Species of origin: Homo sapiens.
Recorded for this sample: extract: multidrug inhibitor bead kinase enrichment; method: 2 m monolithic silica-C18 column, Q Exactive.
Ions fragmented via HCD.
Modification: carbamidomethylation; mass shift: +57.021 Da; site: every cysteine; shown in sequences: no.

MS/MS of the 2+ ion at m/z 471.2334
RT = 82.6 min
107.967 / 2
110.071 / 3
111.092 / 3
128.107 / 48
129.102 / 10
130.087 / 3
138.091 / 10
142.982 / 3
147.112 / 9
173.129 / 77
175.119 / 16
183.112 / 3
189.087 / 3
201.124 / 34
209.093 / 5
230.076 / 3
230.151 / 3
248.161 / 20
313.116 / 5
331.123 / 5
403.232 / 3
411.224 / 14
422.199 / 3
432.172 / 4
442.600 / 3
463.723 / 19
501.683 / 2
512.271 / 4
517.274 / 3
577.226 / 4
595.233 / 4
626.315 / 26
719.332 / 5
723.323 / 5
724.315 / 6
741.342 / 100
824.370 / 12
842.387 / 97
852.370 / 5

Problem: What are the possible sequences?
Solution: VTDNTYTK (near certain, 99%)

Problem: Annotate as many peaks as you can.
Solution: y1-H2O 129.102 | y1-NH3 130.087 | y1 147.112 | a2 173.129 | b2-H2O 183.112 | b2 201.124 | internal DN 230.076 | y2-H2O 230.151 | y2 248.161 | internal TDN-H2O 313.116 | internal TDN 331.123 | y3 411.224 | internal TDNT 432.172 | y4 512.271 | y5 626.315 | y6-NH3 724.315 | y6 741.342 | y7-H2O 824.370 | y7 842.387

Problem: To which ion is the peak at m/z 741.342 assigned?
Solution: Peak m/z 741.342 -> y6: the last 6 residues (DNTYTK), charge 1+.

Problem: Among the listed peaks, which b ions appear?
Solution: b2.

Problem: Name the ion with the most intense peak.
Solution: It is y6 at m/z 741.342: the last 6 residues (DNTYTK), charge 1+.